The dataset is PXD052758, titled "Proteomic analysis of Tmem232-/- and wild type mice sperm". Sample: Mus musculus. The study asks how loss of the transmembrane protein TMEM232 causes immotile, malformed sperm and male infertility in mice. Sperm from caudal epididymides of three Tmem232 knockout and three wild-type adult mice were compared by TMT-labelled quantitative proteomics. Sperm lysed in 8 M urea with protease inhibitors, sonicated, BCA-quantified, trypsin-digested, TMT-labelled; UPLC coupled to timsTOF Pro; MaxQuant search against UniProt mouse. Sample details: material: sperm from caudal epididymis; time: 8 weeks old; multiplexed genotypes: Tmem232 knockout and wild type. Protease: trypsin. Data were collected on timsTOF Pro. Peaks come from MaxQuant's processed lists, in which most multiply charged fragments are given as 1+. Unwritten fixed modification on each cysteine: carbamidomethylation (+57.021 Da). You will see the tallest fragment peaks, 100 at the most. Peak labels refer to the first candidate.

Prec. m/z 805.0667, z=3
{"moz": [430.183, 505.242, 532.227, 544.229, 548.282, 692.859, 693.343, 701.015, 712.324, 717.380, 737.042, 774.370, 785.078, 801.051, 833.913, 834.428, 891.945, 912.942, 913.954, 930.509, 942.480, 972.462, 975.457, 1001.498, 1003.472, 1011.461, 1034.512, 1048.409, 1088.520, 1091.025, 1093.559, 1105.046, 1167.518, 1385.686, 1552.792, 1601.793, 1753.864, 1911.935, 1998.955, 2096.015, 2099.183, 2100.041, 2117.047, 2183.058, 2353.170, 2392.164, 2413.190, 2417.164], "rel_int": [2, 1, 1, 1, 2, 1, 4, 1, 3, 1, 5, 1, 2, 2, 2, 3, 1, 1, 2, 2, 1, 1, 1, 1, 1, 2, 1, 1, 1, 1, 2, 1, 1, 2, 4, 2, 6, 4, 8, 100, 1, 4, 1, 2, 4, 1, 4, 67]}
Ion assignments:
ion	m/z
y6	717.380
y8	930.509
y9	1093.559
y12 2+	692.859
y14	1552.792
y16 2+	833.913
y17	1753.864
y18 2+	912.942
y19	1911.935
y20	1998.955
y21	2096.015
y22 2+	1105.046
y22 3+	737.042
parent	2413.190
Matches:
  GFIPSSASGGPAPGHYNVNESLVR: high, 99%
Modified residues: none | Molecular formula: C106H161N31O34 | Monoisotopic mass: 2412.1822 Da | Precursor mass error: -1.6 ppm | Intensity explained: 53% | Bonds covered: 12 of 23 | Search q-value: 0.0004 | Organism: Mus musculus